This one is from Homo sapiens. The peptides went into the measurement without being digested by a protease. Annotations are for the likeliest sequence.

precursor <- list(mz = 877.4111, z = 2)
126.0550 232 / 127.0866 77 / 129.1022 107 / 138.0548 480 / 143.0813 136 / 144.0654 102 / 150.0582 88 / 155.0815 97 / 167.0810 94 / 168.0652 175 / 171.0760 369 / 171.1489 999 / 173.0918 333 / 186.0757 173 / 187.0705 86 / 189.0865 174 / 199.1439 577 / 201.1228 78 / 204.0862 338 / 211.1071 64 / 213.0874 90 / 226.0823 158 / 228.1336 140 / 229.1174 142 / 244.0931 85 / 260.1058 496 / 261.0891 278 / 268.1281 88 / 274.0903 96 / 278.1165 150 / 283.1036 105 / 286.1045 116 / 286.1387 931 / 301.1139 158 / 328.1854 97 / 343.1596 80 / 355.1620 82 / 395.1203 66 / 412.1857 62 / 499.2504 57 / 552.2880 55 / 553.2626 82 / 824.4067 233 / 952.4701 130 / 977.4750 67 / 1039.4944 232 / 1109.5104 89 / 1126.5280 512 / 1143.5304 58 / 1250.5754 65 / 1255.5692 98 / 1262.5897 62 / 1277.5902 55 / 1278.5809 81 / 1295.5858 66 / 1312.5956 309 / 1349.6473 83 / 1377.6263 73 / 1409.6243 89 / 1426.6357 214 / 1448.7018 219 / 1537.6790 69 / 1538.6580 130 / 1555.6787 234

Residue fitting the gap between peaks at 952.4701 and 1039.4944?
Between the peaks lies a gap of 87.0243, matching serine (S), for which the residue mass is 87.0320.

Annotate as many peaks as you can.
150.06 -> y1+ | 278.12 -> y2+ | 824.41 -> y7+ | 952.47 -> y8+ | 1039.49 -> y9+ | 1126.53 -> y10+ | 1255.57 -> y11+ | 1312.60 -> y12+ | 1426.64 -> y13+ | 1555.68 -> y14+ | 199.14 -> b2+ | 328.19 -> b3+ | 499.25 -> b5+ | 1143.53 -> b11+ | 1377.63 -> b13+ | 260.11 -> y2-H2O+ | 261.09 -> y2-NH3+ | 1109.51 -> y10-NH3+ | 1537.68 -> y14-H2O+ | 1538.66 -> y14-NH3+ | 171.15 -> a2+ | 1349.65 -> a13+ | 187.07 -> internal-GE | 201.12 -> internal-VE-CO | 211.11 -> internal-VE-H2O | 226.08 -> internal-EN-H2O | 228.13 -> internal-VQ | 229.12 -> internal-VE | 244.09 -> internal-EN | 283.10 -> internal-ENG-H2O | 301.11 -> internal-ENG | 343.16 -> internal-VEN

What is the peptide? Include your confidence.
VVENGESSQGRFSVQM
Chance of being right: 0.99
Alternatives: none

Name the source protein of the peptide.
Uromodulin (UMOD, P07911), residues 537 to 552.